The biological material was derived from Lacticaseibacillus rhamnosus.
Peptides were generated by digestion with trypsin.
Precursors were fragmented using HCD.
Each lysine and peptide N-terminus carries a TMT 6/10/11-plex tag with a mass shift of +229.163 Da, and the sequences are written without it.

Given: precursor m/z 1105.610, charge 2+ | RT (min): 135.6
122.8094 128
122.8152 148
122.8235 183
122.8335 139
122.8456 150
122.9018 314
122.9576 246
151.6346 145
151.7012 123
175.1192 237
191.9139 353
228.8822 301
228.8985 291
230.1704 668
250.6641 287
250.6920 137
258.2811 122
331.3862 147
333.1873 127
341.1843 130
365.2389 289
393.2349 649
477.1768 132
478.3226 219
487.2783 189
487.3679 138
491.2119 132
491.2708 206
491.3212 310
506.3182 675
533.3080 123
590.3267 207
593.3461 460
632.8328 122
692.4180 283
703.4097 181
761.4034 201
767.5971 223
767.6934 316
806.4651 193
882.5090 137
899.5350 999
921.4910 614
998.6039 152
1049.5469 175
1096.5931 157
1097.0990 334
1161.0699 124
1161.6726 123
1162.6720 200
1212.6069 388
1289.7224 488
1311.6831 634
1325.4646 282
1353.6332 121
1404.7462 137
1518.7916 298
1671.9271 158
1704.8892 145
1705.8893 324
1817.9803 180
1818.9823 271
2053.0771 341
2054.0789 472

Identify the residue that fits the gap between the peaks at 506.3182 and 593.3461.
Gap: 87.0279 | Match: serine (S) | Residue mass: 87.0320

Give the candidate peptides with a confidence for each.
YLSVNDQYVPVLGTVGTR
Assignment confidence: 99%

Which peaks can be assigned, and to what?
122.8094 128 unknown
122.8152 148 unknown
122.8235 183 unknown
122.8335 139 unknown
122.8456 150 unknown
122.9018 314 unknown
122.9576 246 unknown
151.6346 145 unknown
151.7012 123 unknown
175.1192 237 y1+
191.9139 353 unknown
228.8822 301 unknown
228.8985 291 unknown
230.1704 668 intact tag
250.6641 287 unknown
250.6920 137 unknown
258.2811 122 unknown
331.3862 147 unknown
333.1873 127 y3+
341.1843 130 unknown
365.2389 289 a1+
393.2349 649 b1+
477.1768 132 unknown
478.3226 219 a2+
487.2783 189 unknown
487.3679 138 unknown
491.2119 132 unknown
491.2708 206 unknown
491.3212 310 unknown
506.3182 675 b2+
533.3080 123 y5+
590.3267 207 y6+
593.3461 460 b3+
632.8328 122 unknown
692.4180 283 b4+
703.4097 181 y7+
761.4034 201 unknown
767.5971 223 unknown
767.6934 316 unknown
806.4651 193 b5+
882.5090 137 y9-NH3+
899.5350 999 y9+
921.4910 614 b6+
998.6039 152 y10+
1049.5469 175 b7+
1096.5931 157 precursor-H2O++
1097.0990 334 precursor-NH3++
1161.0699 124 unknown
1161.6726 123 y11+
1162.6720 200 unknown
1212.6069 388 b8+
1289.7224 488 y12+
1311.6831 634 b9+
1325.4646 282 unknown
1353.6332 121 unknown
1404.7462 137 y13+
1518.7916 298 y14+
1671.9271 158 unknown
1704.8892 145 y16+
1705.8893 324 unknown
1817.9803 180 y17+
1818.9823 271 y17+ 13C
2053.0771 341 unknown
2054.0789 472 unknown

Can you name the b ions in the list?
b1, b2, b3, b4, b5, b6, b7, b8 and b9.

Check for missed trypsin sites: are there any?
Missed sites: 0.

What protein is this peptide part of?
ABC transporter permease (E6L36_07190, A0A508Z8Z5), residues 129 to 146.